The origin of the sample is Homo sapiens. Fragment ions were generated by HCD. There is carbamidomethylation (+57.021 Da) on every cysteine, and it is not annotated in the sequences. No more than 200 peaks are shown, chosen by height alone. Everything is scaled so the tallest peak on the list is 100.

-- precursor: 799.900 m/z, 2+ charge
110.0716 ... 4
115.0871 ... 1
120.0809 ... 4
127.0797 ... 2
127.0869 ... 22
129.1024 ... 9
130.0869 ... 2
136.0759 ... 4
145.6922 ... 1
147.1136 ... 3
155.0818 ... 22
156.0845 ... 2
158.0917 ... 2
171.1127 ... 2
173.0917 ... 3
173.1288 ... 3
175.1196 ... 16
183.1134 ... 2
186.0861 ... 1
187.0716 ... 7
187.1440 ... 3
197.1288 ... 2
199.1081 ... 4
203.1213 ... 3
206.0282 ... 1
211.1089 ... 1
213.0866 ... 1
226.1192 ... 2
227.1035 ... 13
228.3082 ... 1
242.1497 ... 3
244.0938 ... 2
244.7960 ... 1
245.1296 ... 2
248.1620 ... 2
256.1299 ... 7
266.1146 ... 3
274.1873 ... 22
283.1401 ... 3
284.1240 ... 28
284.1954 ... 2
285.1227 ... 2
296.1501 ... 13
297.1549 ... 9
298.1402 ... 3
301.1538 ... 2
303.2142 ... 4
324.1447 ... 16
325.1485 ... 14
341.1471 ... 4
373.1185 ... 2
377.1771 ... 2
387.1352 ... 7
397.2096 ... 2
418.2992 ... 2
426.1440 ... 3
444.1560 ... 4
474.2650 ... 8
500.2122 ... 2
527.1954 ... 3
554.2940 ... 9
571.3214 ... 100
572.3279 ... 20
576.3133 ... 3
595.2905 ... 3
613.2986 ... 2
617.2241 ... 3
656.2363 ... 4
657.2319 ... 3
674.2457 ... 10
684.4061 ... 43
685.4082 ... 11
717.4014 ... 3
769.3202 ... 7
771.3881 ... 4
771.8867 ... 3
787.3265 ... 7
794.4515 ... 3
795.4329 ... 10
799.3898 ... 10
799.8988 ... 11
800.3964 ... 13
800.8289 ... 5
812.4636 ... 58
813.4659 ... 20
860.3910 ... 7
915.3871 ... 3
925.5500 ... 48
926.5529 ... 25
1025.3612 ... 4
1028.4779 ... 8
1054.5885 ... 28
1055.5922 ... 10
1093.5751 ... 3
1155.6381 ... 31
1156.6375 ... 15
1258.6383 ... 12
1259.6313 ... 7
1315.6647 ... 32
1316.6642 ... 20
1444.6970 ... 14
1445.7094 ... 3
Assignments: y1 +R (175.1196) | y2 +V (274.1873) | y4 +AE (474.2650) | y5 +P (571.3214) | y6 +L (684.4061) | y7 +Q (812.4636) | y8 +I (925.5500) | y9 +E (1054.5885) | y10 +T (1155.6381) | y11 +C (1315.6647) | b2 +PE (227.1035) | b3 +G (284.1240) | b4 +C (444.1560) | b6 +TE (674.2457) | b7 +I (787.3265) | b8 +Q (915.3871) | b9 +L (1028.4779) | y1-NH3 (158.0917) | y5-NH3 (554.2940) | y7-H2O (794.4515) | y7-NH3 (795.4329) | b3-H2O (266.1146) | b4-H2O (426.1440) | b5-H2O (527.1954) | b6-H2O (656.2363) | b7-H2O (769.3202) | a2 (199.1081) | a3 (256.1299) | parent^2 (799.8988) | internal EG (187.0716) | internal IQ (242.1497) | internal PAE (298.1402) | internal PAEV (397.2096) | y5 iso1 (572.3279) | y6 iso1 (685.4082) | parent^2 iso1 (800.3964) | y7 iso1 (813.4659) | y8 iso1 (926.5529) | y9 iso1 (1055.5922) | y10 iso1 (1156.6375) | y11 iso1 (1316.6642)
Rank 1: PEGCTEIQLPAEVR (secure)
Molecular formula: C67H111N19O24S
Explained intensity: 71%
Bond coverage: 11 of 13
Protein match: E3 ubiquitin-protein ligase E3D (UBE3D, Q7Z6J8)
Residues: 49-62
Stretches of unproven order: P1-E2, A11-E12